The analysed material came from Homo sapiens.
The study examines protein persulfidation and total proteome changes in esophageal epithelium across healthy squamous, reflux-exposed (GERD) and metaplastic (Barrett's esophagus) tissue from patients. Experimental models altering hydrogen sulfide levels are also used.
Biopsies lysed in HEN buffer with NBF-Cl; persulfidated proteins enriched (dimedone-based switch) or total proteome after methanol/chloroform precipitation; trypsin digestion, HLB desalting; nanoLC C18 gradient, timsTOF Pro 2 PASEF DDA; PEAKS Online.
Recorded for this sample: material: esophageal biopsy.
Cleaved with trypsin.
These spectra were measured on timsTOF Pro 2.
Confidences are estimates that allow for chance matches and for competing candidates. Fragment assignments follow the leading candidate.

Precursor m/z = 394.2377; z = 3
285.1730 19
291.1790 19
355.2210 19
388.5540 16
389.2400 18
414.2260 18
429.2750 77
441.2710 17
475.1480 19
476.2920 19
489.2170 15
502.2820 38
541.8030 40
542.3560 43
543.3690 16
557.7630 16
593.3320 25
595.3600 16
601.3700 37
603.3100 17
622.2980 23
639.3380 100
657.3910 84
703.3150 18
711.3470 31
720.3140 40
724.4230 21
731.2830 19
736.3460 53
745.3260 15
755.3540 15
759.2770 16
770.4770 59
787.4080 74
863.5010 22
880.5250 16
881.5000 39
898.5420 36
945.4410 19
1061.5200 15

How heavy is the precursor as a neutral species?
1179.691 Da; that is (m/z − 1.00728) times 3.

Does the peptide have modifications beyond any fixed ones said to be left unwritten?
Negative.

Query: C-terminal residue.
Lysine (K).

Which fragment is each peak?
mz,ion
429.28,y4
542.36,y5
639.34,b6
657.39,y6
770.48,y7
863.50,b8-NH3
880.53,b8
881.50,y8-NH3
898.54,y8

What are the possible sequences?
KGPQIDIKGPK
Est. probability: 99%

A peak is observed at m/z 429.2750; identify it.
At m/z 429.2750: y4, corresponding to the last 4 residues (KGPK), charge 1+.